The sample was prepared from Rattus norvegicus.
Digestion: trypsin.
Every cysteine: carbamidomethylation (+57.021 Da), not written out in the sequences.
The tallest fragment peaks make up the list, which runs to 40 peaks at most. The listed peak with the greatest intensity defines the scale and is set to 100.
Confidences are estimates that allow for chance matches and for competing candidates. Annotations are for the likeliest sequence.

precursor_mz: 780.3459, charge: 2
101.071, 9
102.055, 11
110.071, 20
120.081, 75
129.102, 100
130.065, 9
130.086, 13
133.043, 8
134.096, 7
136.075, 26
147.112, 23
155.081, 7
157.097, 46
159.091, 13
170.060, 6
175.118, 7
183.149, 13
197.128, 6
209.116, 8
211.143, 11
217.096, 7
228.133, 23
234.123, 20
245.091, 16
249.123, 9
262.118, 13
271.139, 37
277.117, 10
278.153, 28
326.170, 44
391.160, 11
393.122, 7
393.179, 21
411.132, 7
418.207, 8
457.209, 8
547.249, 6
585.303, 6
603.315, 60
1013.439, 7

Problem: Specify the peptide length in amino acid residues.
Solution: The peptide is 12 residues long.

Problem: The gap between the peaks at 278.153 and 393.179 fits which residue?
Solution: A gap of 115.026 fits aspartate (D), residue mass 115.027.

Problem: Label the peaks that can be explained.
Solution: 147.11 y1 +K; 278.15 y2 +M; 393.18 y3 +D; 603.32 y5 +PL; 1013.44 y8 +CSY; 157.10 b1 +[+43.0058]-I; 271.14 b2 +N; 418.21 b3 +F; 547.25 b4 +E; 130.09 y1-17; 585.30 y5-18; 129.10 a1; 183.15 PL-28 internal; 211.14 PL internal; 234.12 NF-28 internal; 249.12 FE-28 internal; 262.12 NF internal; 277.12 FE internal; 326.17 PLD internal; 391.16 NFE internal; 393.12 CSY-18 internal; 411.13 CSY internal; 457.21 PLDM internal; 102.06 immonium E; 120.08 immonium F; 133.04 immonium C(cam); 136.08 immonium Y

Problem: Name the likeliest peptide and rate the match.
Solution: [+43.0058]-INFECSYPLDMK - fairly confident

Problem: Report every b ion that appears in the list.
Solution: b1, b2, b3 and b4.